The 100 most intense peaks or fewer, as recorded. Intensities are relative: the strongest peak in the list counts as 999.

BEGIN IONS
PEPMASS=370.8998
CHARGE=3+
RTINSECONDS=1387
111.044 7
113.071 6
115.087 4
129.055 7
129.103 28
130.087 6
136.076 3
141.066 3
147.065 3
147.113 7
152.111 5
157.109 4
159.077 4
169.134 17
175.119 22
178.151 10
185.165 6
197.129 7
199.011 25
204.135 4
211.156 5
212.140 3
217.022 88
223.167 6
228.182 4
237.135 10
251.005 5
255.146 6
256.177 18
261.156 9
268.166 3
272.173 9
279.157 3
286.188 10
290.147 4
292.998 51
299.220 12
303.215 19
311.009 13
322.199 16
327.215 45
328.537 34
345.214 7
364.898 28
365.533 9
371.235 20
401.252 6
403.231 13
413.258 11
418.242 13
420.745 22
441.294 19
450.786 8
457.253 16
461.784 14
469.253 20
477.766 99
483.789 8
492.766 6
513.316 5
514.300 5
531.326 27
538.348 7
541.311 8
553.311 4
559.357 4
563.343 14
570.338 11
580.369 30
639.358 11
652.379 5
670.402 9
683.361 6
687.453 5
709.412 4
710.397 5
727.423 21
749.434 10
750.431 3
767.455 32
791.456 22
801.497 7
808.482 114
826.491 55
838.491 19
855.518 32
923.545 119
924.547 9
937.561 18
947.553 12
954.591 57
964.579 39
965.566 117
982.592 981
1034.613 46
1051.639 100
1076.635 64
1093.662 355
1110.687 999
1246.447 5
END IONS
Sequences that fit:
* RVAPRLDRK (0.90)
Intensity explained: 38%
Bond coverage: 7 of 8
Source protein: E3 ubiquitin-protein ligase TRIP12 (TRIP12, Q14669)
Position in protein: 1581-1589
Precursor neutral mass: 1109.678 Da
Order not fixed by the main ion series: P4-R5
Fragment matches:
| m/z | ion |
|---|---|
| 129.103 | y1-H2O |
| 130.087 | y1-NH3 |
| 147.113 | y1 |
| 152.111 | y2^2 |
| 228.182 | a2 |
| 256.177 | b2 |
| 286.188 | y2-NH3 |
| 299.220 | a3 |
| 303.215 | y2 |
| 327.215 | b3 |
| 364.898 | p-H2O^3 |
| 418.242 | y3 |
| 513.316 | y4-H2O |
| 514.300 | y4-NH3 |
| 531.326 | y4 |
| 563.343 | b5-NH3 |
| 580.369 | b5 |
| 670.402 | y5-NH3 |
| 767.455 | y6-NH3 |
| 791.456 | b7-NH3 |
| 808.482 | b7 |
| 838.491 | y7-NH3 |
| 855.518 | y7 |
| 937.561 | y8-NH3 |
| 947.553 | b8-NH3 |
| 954.591 | y8 |
| 964.579 | b8 |
| 1110.687 | p |

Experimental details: Taxon: Homo sapiens. The peptides were not produced by a protease digestion step. The spectra were recorded on Q Exactive HF.